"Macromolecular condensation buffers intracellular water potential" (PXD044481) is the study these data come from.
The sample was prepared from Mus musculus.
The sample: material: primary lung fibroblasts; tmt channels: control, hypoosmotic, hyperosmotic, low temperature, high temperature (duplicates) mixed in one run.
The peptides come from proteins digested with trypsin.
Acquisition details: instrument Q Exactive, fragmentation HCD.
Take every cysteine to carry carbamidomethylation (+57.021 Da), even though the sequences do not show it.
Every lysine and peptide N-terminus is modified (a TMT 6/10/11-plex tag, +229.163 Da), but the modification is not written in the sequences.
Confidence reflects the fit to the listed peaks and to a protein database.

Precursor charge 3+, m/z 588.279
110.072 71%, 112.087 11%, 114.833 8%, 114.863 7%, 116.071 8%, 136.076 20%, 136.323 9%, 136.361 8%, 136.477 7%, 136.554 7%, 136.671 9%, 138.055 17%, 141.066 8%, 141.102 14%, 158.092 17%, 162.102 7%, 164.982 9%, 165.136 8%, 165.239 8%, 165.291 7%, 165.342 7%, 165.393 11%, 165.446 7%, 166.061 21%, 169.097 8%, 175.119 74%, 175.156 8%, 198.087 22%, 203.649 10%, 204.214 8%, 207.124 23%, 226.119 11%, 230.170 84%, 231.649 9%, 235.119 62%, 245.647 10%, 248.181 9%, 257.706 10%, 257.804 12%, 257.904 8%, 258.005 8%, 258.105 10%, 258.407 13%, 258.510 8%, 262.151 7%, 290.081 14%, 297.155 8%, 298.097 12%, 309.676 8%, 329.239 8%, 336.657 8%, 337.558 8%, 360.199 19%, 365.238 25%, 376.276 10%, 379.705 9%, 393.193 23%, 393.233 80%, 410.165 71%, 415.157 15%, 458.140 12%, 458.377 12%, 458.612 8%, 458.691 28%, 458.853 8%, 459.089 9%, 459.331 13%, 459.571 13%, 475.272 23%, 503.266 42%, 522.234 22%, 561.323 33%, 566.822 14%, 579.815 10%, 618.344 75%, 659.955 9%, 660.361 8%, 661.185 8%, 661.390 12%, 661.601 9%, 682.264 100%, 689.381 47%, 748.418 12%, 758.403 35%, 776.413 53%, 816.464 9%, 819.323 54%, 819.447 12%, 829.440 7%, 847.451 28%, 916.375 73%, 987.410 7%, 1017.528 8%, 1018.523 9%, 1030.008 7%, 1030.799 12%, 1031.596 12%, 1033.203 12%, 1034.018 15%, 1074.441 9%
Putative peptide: YPAGASAPHCEMSR 99%
PTMs: only the fixed ones | Chemical formula: C71[13C]4H116N21[15N]O23S2 | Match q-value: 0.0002 | Protein: Tapasin (Tapbp, Q9R233) | Location: 85-98 | Organism: Mus musculus | Neutral mass: 1761.815 Da
Ions assigned:
110.07: imm H
112.09: imm R-NH3
136.08: imm Y
141.10: int. PA-CO
158.09: y1-NH3
169.10: int. PA
175.12: y1
207.12: int. PH-CO
226.12: int. PAG
230.17: tag ion
235.12: int. PH
262.15: y2
290.08: int. CE
297.16: int. PAGA
298.10: int. HC
365.24: a1
393.19: y3
393.23: b1
410.17: y6++
458.69: y7++
522.23: y4
561.32: b3
618.34: b4
661.39: a5
682.26: y5
689.38: b5
748.42: a6
758.40: b6-H2O
776.41: b6
819.32: y6
829.44: b7-H2O
847.45: b7
916.38: y7
987.41: y8
1074.44: y9